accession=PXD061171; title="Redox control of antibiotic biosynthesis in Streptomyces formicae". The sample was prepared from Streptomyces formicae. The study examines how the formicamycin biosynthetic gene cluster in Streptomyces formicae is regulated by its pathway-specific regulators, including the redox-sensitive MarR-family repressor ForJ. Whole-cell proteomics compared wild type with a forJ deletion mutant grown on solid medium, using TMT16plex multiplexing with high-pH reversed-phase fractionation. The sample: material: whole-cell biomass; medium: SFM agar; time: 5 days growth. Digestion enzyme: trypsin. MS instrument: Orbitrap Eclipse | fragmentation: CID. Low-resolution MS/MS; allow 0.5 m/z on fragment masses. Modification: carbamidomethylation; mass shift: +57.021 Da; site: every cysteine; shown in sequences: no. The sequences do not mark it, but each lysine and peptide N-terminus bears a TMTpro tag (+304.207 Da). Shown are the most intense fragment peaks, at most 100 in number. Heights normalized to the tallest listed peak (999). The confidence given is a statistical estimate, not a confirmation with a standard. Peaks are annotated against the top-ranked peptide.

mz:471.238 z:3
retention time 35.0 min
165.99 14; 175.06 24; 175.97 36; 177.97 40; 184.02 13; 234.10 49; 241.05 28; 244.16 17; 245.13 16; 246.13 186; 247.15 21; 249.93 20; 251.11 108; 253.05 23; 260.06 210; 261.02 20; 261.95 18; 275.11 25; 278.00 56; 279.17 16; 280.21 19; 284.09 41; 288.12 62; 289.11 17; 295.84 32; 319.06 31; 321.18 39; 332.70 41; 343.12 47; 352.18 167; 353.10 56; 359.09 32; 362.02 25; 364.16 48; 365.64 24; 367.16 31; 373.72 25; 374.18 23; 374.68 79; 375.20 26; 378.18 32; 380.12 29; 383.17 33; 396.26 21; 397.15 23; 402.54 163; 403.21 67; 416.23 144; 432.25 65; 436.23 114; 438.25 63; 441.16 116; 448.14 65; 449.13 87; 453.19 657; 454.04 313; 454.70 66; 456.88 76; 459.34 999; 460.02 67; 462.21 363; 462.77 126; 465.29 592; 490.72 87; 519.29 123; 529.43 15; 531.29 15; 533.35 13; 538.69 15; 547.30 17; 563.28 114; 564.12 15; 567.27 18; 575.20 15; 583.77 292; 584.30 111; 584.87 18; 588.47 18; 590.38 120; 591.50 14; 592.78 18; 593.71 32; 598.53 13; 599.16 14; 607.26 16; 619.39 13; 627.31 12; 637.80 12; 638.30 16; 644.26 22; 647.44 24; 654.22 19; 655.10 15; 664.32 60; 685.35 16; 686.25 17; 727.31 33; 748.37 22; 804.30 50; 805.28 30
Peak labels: 175.06 (y1); 319.06 (y3); 448.14 (y4); 563.28 (y5); 664.32 (y6); 332.70 (y6(2+)); 519.29 (b2); 590.38 (b3); 647.44 (b4); 416.23 (b6-H2O(2+)); 465.29 (p-H2O(3+)); 564.12 (y5 13C); 591.50 (b3 13C)
Likeliest peptide: DVAGTTDEGSR (confidence 0.99)
Molecular formula: C50[13C]7H95N15[15N]2O24 | Share of listed intensity explained: 18% | Bond coverage: 8 of 10 | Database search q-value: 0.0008 | Source protein: TraB protein (KY5_2571, A0A291Q7A6) | Protein positions: 717-727 | Stretches of unproven order: D1-V2, G9-S10